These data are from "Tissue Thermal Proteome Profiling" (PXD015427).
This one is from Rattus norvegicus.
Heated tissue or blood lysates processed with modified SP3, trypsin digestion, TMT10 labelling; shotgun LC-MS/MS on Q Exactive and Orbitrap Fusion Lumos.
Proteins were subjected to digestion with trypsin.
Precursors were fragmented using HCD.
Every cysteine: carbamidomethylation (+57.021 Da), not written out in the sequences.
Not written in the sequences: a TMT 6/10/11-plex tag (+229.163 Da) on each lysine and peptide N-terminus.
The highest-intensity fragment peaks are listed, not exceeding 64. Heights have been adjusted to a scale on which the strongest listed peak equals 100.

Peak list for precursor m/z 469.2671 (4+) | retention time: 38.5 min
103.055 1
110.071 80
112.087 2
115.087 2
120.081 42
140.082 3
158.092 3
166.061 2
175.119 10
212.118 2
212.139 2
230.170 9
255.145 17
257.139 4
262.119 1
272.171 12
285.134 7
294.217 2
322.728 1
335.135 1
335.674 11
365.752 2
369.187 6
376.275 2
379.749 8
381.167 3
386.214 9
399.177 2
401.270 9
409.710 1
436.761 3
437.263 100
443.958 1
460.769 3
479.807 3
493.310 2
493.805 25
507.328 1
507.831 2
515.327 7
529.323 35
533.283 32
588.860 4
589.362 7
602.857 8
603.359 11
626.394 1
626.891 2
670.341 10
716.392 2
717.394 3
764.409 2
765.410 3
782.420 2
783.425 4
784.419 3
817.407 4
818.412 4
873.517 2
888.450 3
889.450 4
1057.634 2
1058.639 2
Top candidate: KGNDIAFHFNPR, high
Formula: C80[13C]8H134N22[15N]2O21
Theoretical neutral mass: 1873.0364 Da
Mass error: +1.5 ppm
Matched intensity: 83%
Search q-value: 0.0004
Observed mass: 1873.039 Da
Order not shown by the fragments: none
Fragment ions: {"b4++": 437.263, "imm H": 110.071, "imm F": 120.081, "b6++": 529.323, "y4": 533.283, "b5++": 493.805, "y2-NH3": 255.145, "y2": 272.171, "y5++": 335.674, "b7++ M+1": 603.359, "y5": 670.341, "y1": 175.119, "y3": 386.214, "cleaved tag": 230.170, "b7++": 602.857, "b3++": 379.749, "internal FH": 285.134, "y3-NH3": 369.187, "y6": 817.407, "internal FH-CO": 257.139, "y1-NH3": 158.092, "y7": 888.450, "b6 M+1": 1058.639, "b4": 873.517, "b6": 1057.634, "internal HFN": 399.177, "imm R-NH3": 112.087, "b1++": 294.217, "internal FN": 262.119, "b2++": 322.728}